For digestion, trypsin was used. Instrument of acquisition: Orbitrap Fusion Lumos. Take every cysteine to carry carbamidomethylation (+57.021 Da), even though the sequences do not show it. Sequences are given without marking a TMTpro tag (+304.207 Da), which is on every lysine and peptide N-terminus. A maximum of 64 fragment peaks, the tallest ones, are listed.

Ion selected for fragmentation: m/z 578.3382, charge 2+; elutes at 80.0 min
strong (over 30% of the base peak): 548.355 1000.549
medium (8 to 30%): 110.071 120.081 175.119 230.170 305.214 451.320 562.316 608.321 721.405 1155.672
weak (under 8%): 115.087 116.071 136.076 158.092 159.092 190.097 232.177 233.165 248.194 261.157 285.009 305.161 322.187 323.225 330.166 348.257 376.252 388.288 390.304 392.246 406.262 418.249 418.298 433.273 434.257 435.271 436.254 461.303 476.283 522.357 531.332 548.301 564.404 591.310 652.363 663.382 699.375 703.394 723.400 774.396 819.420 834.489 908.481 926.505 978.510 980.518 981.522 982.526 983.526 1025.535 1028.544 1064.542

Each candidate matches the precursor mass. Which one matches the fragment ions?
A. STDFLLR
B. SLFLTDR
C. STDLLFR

Answer: C (STDLLFR). Compare the matched b and y ions: 5 for A, 2 for B and 9 for C.

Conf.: almost certain
Marked peaks: 548.355 is y4, 608.321 is b3, 175.119 is y1, 1155.672 is prec, 305.214 is whole tag, 721.405 is b4, 120.081 is imm F, 305.161 is y2-17, 834.489 is b5, 158.092 is y1-17, 418.249 is y3-17, 322.187 is y2, 703.394 is b4-18, 392.246 is b1, 435.271 is y3, 330.166 is internal TDL, 663.382 is y5, 531.332 is y4-17